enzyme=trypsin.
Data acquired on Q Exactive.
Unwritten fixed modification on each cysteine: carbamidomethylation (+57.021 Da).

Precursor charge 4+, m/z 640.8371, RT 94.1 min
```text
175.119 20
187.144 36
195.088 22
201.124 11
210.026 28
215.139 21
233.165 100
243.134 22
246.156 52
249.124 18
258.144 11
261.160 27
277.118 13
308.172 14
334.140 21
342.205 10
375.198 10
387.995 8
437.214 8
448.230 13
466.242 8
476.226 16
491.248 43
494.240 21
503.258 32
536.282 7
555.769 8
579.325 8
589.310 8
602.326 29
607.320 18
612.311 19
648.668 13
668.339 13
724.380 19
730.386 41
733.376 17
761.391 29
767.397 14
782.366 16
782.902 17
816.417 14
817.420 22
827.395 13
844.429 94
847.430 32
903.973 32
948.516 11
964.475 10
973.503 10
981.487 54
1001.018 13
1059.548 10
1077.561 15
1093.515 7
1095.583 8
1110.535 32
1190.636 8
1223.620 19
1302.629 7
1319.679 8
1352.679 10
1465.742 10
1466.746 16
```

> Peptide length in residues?
Number of residues: 22.

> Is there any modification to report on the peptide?
None to report.

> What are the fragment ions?
- y1, 175.119
- y2, 246.156
- y3, 375.198
- y4, 503.258
- y5, 602.326
- y6, 730.386
- y7, 844.429
- y8, 981.487
- y8++, 491.248
- y9, 1110.535
- y9++, 555.769
- y10, 1223.620
- y10++, 612.311
- y12, 1465.742
- y12++, 733.376
- y13++, 782.902
- y14++, 847.430
- y15++, 903.973
- y16+++, 648.668
- y17++, 1001.018
- y19+++, 724.380
- y20+++, 767.397
- y21+++, 816.417
- b2, 261.160
- b10, 1095.583
- y7-NH3, 827.395
- a2, 233.165
- GH internal, 195.088
- LE-CO internal, 215.139
- LE internal, 243.134
- FE-CO internal, 249.124
- FE internal, 277.118
- LGH internal, 308.172
- FEG internal, 334.140
- LEV internal, 342.205
- GHLE internal, 437.214
- LEHN internal, 494.240
- y12 M+1, 1466.746

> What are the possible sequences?
IFEGLGHLEVLELEHNQVQEAR 99%